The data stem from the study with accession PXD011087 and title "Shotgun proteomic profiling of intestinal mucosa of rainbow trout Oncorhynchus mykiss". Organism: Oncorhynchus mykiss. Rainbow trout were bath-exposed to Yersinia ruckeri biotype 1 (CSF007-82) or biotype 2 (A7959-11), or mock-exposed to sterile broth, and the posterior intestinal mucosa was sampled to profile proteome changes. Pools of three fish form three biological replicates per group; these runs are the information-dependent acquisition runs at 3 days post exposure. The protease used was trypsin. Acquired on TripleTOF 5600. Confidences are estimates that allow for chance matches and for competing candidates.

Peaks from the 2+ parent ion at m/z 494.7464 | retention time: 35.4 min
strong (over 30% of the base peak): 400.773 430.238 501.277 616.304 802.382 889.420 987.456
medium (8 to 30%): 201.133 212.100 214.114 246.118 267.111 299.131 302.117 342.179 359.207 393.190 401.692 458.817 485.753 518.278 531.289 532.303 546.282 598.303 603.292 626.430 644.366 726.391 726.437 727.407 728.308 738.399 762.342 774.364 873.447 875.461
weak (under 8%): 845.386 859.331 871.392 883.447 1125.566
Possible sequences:
#1 VSWDAAPSR - almost certain
PTMs: none | Calculated monoisotopic mass: 987.4774 Da | Cleavages seen: 6 of 8 | Protein match: Collagen alpha-1(XII) chain (LOC110498058, A0A8C7NZF2) | Location: 2138-2146 | Neutral mass: 987.478 Da
Peaks accounted for:
y3: 359.207
y4: 430.238
y5: 501.277
y6: 616.304
y7: 802.382
y7^2: 401.692
y8: 889.420
y3-NH3: 342.179
y6-H2O: 598.303
y7-NH3^2: 393.190
y8-H2O: 871.392